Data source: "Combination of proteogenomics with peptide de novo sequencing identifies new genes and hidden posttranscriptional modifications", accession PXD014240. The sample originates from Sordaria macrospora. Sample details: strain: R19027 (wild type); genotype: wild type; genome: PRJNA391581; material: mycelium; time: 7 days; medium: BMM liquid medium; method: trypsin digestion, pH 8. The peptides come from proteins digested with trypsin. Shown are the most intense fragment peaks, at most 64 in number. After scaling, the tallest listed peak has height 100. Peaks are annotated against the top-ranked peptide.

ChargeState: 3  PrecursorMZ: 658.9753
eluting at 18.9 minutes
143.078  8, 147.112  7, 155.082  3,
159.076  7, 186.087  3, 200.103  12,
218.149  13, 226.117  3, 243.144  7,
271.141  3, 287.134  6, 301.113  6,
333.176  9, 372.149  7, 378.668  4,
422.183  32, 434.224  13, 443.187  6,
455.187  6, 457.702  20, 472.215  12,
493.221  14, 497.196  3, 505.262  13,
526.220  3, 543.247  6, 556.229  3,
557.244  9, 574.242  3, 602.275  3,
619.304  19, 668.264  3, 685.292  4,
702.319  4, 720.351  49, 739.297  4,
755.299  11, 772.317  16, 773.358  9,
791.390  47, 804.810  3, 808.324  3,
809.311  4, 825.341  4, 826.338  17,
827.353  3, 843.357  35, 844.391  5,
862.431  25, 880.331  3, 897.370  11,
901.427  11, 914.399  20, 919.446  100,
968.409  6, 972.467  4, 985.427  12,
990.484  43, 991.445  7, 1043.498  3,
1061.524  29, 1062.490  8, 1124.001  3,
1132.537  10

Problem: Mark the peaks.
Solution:
| m/z | ion |
|---|---|
| 147.112 | y(1)+ |
| 218.149 | y(2)+ |
| 333.176 | y(3)+ |
| 434.224 | y(4)+ |
| 505.262 | y(5)+ |
| 619.304 | y(6)+ |
| 720.351 | y(7)+ |
| 791.390 | y(8)+ |
| 862.431 | y(9)+ |
| 919.446 | y(10)+ |
| 990.484 | y(11)+ |
| 1061.524 | y(12)+ |
| 159.076 | b(2)+ |
| 287.134 | b(3)+ |
| 472.215 | b(5)+ |
| 543.247 | b(6)+ |
| 772.317 | b(8)+ |
| 843.357 | b(9)+ |
| 914.399 | b(10)+ |
| 985.427 | b(11)+ |
| 602.275 | y(6)-NH3+ |
| 901.427 | y(10)-H2O+ |
| 972.467 | y(11)-H2O+ |
| 1043.498 | y(12)-H2O+ |
| 455.187 | b(5)-NH3+ |
| 526.220 | b(6)-NH3+ |
| 755.299 | b(8)-NH3+ |
| 825.341 | b(9)-H2O+ |
| 826.338 | b(9)-NH3+ |
| 897.370 | b(10)-NH3+ |
| 968.409 | b(11)-NH3+ |
| 186.087 | NA internal |
| 200.103 | AQ internal |
| 271.141 | AAAG internal |
| 301.113 | ADN internal |
| 372.149 | NAAD internal |

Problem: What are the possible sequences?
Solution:
1) SAQNAADNAAAAGAATNATDAK	99%

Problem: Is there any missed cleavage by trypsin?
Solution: None present.

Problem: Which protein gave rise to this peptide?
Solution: Response regulatory domain-containing protein (SMACR_06822, A0A8S8ZIA0), residues 242 to 263.

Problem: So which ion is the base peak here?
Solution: The peak at m/z 919.446 comes from y(10)+, that is, the last 10 residues (GAATNATDAK), charge 1+.

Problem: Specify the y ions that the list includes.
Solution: y1, y2, y3, y4, y5, y6, y7, y8, y9, y10, y11 and y12.